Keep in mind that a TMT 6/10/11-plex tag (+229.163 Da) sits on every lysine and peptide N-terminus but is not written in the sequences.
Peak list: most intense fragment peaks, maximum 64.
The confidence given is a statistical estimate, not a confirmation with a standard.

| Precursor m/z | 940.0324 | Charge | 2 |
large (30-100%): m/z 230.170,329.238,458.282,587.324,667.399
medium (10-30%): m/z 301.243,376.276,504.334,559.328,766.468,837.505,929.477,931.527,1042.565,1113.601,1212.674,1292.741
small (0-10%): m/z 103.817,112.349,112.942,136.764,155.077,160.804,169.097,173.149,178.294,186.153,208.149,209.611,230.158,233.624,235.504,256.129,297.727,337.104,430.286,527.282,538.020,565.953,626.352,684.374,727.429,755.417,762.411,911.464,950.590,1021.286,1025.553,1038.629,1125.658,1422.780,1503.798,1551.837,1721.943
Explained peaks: y1 376.276 | y2 504.334 | y3 667.399 | y4 766.468 | y5 837.505 | y6 950.590 | y10 1292.741 | b1 329.238 | b2 458.282 | b3 587.324 | b4 684.374 | b5 755.417 | b7 929.477 | b8 1042.565 | b9 1113.601 | b10 1212.674 | b12 1503.798 | b7-H2O 911.464 | a1 301.243 | a2 430.286 | a3 559.328 | parent-NH3++ 931.527 | internal-PA 169.097 | internal-PAS 256.129 | internal-PASSLA 527.282 | whole tag 230.170
What it could be: {"VEEPASSLAVYQK": "99%"}
PTMs: only the fixed ones | Molecular formula: C79[13C]8H141N17[15N]2O26 | Calculated mass: 1878.0504 Da | Precursor mass error: -0.1 ppm | Measured neutral mass: 1878.050 Da | Residues the ladder does not order: none

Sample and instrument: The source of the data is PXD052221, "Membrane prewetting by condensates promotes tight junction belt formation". The biological source of the sample is Canis lupus familiaris. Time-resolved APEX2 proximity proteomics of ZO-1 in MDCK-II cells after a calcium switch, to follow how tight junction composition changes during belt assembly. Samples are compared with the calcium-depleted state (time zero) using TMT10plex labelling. The enzyme used for digestion was trypsin. The measurements were made on Orbitrap Fusion Lumos.